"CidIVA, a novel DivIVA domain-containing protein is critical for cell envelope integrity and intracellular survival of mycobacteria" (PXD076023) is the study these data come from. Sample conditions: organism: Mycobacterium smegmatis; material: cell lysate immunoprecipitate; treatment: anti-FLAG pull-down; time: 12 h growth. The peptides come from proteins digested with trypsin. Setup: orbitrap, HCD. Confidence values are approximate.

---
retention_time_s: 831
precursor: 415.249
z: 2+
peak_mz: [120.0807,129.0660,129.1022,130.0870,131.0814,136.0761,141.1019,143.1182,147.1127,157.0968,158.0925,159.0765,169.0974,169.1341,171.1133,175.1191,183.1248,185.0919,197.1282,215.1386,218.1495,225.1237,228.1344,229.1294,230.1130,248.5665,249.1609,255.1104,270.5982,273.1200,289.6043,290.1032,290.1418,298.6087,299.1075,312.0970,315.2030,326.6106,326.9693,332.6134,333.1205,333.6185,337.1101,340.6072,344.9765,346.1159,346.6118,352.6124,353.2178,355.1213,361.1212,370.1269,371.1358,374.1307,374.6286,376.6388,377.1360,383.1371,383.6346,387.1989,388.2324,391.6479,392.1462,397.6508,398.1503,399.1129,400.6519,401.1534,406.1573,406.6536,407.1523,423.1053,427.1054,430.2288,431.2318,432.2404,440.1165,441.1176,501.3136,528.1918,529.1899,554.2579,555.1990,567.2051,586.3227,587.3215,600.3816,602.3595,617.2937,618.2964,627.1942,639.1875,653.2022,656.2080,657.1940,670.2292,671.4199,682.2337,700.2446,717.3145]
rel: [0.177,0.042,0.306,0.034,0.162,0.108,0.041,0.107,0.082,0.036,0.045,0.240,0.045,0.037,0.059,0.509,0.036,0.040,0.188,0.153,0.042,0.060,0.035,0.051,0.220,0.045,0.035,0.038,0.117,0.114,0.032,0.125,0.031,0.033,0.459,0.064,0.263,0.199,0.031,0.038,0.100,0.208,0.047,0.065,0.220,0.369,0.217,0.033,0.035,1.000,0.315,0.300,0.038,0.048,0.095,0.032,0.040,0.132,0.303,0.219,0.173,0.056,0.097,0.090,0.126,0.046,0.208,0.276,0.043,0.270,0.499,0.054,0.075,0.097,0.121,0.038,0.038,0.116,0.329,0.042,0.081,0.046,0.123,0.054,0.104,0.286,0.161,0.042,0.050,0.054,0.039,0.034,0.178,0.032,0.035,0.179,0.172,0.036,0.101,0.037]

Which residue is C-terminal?
Arginine (R).

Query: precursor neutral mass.
Take the m/z, subtract 1.00728, multiply what remains by 2, and you get 828.483 Da.

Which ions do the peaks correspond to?
175.1191 (y1); 388.2324 (y4); 501.3136 (y5); 600.3816 (y6); 671.4199 (y7); 159.0765 (b2); 230.1130 (b3); 158.0925 (y1-NH3); 229.1294 (y2-NH3); 131.0814 (a2)

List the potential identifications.
SAAVLAAAR
Estimated confidence: 99%

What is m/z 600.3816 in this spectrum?
m/z 600.3816 is identified as y6, representing the last 6 residues (VLAAAR), charge 1+.

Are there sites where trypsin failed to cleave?
There are none.